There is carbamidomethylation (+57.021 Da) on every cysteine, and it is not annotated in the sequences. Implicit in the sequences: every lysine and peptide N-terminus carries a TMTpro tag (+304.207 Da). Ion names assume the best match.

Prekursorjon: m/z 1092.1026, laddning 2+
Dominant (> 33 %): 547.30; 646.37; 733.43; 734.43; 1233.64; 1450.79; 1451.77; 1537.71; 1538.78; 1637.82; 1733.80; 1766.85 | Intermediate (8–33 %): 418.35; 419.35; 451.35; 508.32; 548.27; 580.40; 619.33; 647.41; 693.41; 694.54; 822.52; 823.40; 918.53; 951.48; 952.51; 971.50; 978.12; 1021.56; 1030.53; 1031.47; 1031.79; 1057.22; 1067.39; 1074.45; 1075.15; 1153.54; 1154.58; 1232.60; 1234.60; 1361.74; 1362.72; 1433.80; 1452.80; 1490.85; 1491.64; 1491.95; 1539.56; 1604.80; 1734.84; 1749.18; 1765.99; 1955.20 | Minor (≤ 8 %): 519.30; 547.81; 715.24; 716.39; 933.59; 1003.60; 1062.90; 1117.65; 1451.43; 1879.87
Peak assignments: {"451.35": "y1 +K", "580.40": "y2 +E", "693.41": "y3 +L", "822.52": "y4 +E", "951.48": "y5 +E", "1153.54": "y7 +SD", "1450.79": "y10 +PSI", "1537.71": "y11 +S", "1765.99": "y13 +EV", "418.35": "b1 +L", "547.30": "b2 +E", "646.37": "b3 +V", "733.43": "b4 +S", "1030.53": "b7 +PSI", "1117.65": "b8 +S", "1232.60": "b9 +D", "1361.74": "b10 +E", "1490.85": "b11 +E", "933.59": "y5-H2O", "715.24": "b4-H2O", "519.30": "a2", "952.51": "y5+i", "1031.47": "b7+i"}
Possible peptides:
* LEVSPSISDEELEK (99%)
Mods: only the fixed ones
Monoisotopic mass: 2182.1866 Da
Bonds covered: 11 of 13
Protein's organism: Streptomyces formicae
Observed mass: 2182.191 Da

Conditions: This one is from Streptomyces formicae. Sample details: material: whole-cell biomass; medium: SFM agar; time: 5 days growth. The sample was digested using trypsin. These are CID spectra acquired on Orbitrap Eclipse. Expect fragment mass errors of up to 0.5 m/z.